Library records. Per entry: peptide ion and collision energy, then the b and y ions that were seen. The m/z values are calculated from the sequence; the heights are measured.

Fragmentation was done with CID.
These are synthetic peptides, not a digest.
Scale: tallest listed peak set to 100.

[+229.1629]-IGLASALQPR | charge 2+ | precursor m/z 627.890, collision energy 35
272.172 (11) (y2)
343.254 (28) (b1)
400.230 (24) (y3)
428.256 (1) (y8++)
513.360 (36) (b3)
584.397 (28) (b4)
671.429 (33) (b5)
742.466 (69) (b6)
855.505 (41) (y8)
912.526 (100) (y9)
983.609 (49) (b8)
1080.661 (3) (b9)

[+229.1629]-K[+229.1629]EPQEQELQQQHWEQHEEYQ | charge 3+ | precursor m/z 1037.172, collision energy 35
358.739 (13) (b2++)
471.295 (6) (b4++)
535.816 (13) (b5++)
587.428 (23) (b1)
599.845 (16) (b6++)
664.367 (55) (b7++)
705.284 (19) (y5)
707.295 (6) (y10++)
716.471 (32) (b2)
720.909 (39) (b8++)
771.324 (6) (y11++)
784.938 (48) (b9++)
813.523 (3) (b3)
833.342 (29) (y6)
835.353 (10) (y12++)
848.967 (64) (b10++)
912.996 (52) (b11++)
941.582 (16) (b4)
956.416 (6) (y14++)
962.385 (23) (y7)
981.526 (81) (b12++)
1020.446 (6) (y15++)
1070.625 (10) (b5)
1074.566 (48) (b13++)
1139.087 (100) (b14++)
1148.464 (23) (y8)
1197.523 (13) (y18++)
1198.683 (10) (b6)
1203.116 (77) (b15++)
1271.646 (35) (b16++)
1285.523 (19) (y9)
1327.726 (16) (b7)
1336.167 (26) (b17++)
1400.688 (16) (b18++)
1413.582 (6) (y10)
1440.810 (16) (b8)
1482.220 (6) (b19++)
1568.868 (6) (b9)
1824.986 (3) (b11)

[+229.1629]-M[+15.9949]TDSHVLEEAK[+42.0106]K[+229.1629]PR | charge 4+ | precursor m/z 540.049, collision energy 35
272.172 (1) (y2)
377.206 (10) (b1)
400.271 (11) (y4++)
409.189 (32) (b5++)
435.790 (12) (y5++)
458.723 (18) (b6++)
493.294 (8) (y10+++)
500.311 (10) (y6++)
510.255 (1) (b11+++)
515.265 (5) (b7++)
522.305 (100) (y11+++)
564.832 (31) (y7++)
579.787 (3) (b8++)
593.280 (34) (b3)
594.330 (7) (y13+++)
621.374 (84) (y8++)
629.430 (4) (y3)
644.308 (2) (b9++)
670.909 (77) (y9++)
680.312 (7) (b4)
739.438 (1) (y10++)
817.371 (4) (b5)

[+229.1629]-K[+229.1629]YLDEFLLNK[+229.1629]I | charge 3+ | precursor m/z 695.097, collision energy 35
294.218 (3) (b1++)
375.749 (8) (b2++)
432.291 (10) (b3++)
488.823 (3) (y6++)
489.360 (100) (y2)
553.345 (2) (y7++)
554.326 (41) (b5++)
587.428 (3) (b1)
603.403 (49) (y3)
610.858 (7) (y8++)
627.860 (92) (b6++)
667.400 (7) (y9++)
684.402 (78) (b7++)
716.487 (39) (y4)
740.944 (53) (b8++)
750.491 (2) (b2)
797.966 (25) (b9++)
829.571 (17) (y5)
863.576 (2) (b3)
976.639 (12) (y6)
978.602 (5) (b4)
1105.682 (22) (y7)
1107.645 (7) (b5)
1220.709 (3) (y8)
1254.714 (3) (b6)
1367.797 (2) (b7)

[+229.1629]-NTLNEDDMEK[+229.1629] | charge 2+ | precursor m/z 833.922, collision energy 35
344.213 (13) (b1)
376.276 (29) (y1)
445.261 (12) (b2)
498.231 (1) (y6++)
505.318 (9) (y2)
558.345 (13) (b3)
636.359 (78) (y3)
662.319 (4) (y9++)
672.388 (12) (b4)
751.386 (47) (y4)
801.430 (100) (b5)
866.413 (15) (y5)
916.457 (50) (b6)
995.455 (7) (y6)
1031.484 (66) (b7)
1109.498 (24) (y7)
1162.525 (6) (b8)
1222.582 (16) (y8)
1291.567 (24) (b9)
1323.630 (14) (y9)

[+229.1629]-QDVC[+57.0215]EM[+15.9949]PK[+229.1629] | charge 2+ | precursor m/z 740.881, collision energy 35
358.229 (10) (b1)
376.276 (9) (y1)
455.222 (1) (y5++)
473.328 (100) (y2)
572.324 (23) (b3)
620.364 (18) (y3)
749.406 (2) (y4)
861.397 (33) (b5)
909.437 (15) (y5)
1008.506 (56) (y6)
1105.486 (3) (b7)
1123.532 (12) (y7)